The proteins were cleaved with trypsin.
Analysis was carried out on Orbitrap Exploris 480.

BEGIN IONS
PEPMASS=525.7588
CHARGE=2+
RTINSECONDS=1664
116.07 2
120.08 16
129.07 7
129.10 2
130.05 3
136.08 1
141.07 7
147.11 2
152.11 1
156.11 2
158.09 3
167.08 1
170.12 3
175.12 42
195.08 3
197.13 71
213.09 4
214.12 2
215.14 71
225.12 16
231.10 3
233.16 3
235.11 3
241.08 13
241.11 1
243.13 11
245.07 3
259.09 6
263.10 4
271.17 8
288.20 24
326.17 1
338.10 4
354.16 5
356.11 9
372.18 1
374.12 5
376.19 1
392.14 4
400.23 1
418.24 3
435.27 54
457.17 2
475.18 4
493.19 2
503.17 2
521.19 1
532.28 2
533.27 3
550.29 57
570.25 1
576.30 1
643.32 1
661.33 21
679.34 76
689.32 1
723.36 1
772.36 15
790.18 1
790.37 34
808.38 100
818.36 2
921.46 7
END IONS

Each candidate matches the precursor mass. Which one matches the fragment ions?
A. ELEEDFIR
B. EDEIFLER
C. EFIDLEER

ELEEDFIR, option A. Looking at matched b and y ions, we get 9 for A, 4 for B and 3 for C.

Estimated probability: 0.99
Peak labels: 120.08 = immonium F, 158.09 = y1-NH3+, 175.12 = y1+, 215.14 = a2+, 225.12 = b2-H2O+, 231.10 = int. EE-CO, 235.11 = int. DF-CO, 241.08 = int. EE-H2O, 243.13 = b2+, 245.07 = int. ED, 259.09 = int. EE, 263.10 = int. DF, 271.17 = y2-NH3+, 288.20 = y2+, 354.16 = b3-H2O+, 356.11 = int. EED-H2O, 372.18 = b3+, 374.12 = int. EED, 376.19 = int. DFI, 392.14 = int. EDF, 418.24 = y3-NH3+, 435.27 = y3+, 521.19 = int. EEDF, 532.28 = y4-H2O+, 533.27 = y4-NH3+, 550.29 = y4+, 661.33 = y5-H2O+, 679.34 = y5+, 790.37 = y6-H2O+, 808.38 = y6+, 921.46 = y7+